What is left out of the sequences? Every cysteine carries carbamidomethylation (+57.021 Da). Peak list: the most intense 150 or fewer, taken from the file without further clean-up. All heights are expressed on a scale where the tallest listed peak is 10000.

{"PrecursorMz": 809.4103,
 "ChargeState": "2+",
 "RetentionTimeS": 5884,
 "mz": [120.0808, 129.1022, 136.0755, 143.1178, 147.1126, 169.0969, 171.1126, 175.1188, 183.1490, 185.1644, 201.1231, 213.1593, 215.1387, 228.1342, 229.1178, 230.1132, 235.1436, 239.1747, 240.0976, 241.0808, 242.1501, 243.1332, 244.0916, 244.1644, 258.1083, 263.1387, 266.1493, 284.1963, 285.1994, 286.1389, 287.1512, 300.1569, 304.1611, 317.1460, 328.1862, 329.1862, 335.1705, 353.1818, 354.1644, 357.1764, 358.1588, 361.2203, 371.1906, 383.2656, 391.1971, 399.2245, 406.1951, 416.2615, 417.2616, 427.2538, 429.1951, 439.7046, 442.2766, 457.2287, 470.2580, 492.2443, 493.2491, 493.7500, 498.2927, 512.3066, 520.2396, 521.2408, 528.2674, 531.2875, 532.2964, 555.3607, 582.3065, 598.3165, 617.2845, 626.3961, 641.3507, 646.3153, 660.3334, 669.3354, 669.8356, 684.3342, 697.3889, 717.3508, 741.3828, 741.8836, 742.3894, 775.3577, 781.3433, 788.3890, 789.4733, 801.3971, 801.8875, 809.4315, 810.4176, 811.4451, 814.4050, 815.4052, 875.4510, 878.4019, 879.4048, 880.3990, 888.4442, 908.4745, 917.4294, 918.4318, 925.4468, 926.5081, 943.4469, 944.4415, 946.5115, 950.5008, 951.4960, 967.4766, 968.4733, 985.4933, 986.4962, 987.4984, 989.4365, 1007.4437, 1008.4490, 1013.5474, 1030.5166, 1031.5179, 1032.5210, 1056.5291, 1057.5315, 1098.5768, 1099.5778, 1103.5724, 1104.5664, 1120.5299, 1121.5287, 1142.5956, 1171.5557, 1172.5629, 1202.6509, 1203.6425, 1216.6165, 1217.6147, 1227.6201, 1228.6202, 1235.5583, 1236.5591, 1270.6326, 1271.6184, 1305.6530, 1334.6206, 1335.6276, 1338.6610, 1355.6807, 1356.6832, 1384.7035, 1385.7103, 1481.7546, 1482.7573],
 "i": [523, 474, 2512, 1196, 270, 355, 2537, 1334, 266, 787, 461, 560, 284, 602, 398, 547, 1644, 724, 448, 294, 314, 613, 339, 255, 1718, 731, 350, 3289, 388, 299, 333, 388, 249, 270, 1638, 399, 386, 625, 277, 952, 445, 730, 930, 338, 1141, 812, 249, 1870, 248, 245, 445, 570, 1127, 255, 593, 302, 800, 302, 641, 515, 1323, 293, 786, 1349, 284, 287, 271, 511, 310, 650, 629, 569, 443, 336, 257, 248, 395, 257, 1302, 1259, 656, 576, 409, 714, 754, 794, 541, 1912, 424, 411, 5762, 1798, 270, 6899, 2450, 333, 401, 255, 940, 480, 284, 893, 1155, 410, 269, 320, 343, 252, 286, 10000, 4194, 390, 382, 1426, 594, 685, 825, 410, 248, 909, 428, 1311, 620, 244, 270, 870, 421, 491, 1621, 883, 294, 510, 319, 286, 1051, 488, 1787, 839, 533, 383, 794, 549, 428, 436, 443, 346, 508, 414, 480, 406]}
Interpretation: YVQELPLEDDGALR
Match confidence: 0.99
PTMs: none
Elemental formula: C71H112N18O25
Calculated mass: 1616.8046 Da
Precursor error: +0.9 ppm
Share of listed intensity explained: 32%
Cleavages seen: 10 of 13
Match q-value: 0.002
Protein: von Willebrand factor A domain-containing protein 5A (AW551984, Q8BGF0)
Protein positions: 129-142
Precursor neutral mass: 1616.806 Da
Fragment annotation: 175.1188 y_1; 416.2615 y_4; 531.2875 y_5; 646.3153 y_6; 775.3577 y_7; 888.4442 y_8; 985.4933 y_9; 493.2491 y_9^2; 1098.5768 y_10; 1227.6201 y_11; 1355.6807 y_12; 263.1387 b_2; 391.1971 b_3; 520.2396 b_4; 967.4766 y_9-18; 968.4733 y_9-17; 1338.6610 y_12-17; 669.3354 y_12-18^2; 235.1436 a_2; 492.2443 a_4; 242.1501 int. GAL; 244.0916 int. DGA; 353.1818 int. QEL-18; 357.1764 int. VQE; 358.1588 int. LED; 371.1906 int. QEL; 470.2580 int. VQEL; 136.0755 immonium Y; 417.2616 y_4 13C; 493.7500 y_9^2 13C; 521.2408 b_4 13C; 669.8356 y_12-18^2 13C; 986.4962 y_9 13C; 987.4984 y_9 13C2; 1099.5778 y_10 13C; 1228.6202 y_11 13C; 1356.6832 y_12 13C
Probably co-isolated: AVLVDLEPGTM[+15.9949]DSVR (2+), giving 171.1126 b_2; 284.1963 b_3; 361.2203 y_3; 383.2656 b_4; 498.2927 b_5; 878.4019 y_8; 1007.4437 y_9; 1120.5299 y_10; 1235.5583 y_11; 1334.6206 y_12

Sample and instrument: Sample origin: Mus musculus. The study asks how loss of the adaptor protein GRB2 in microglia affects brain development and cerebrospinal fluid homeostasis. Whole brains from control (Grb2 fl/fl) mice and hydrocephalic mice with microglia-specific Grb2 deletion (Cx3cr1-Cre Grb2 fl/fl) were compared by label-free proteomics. Sample conditions: material: whole brain; genotype: wild type (Grb2 fl/fl control). Digestion: trypsin. Instrument and fragmentation method: Q Exactive Plus, HCD.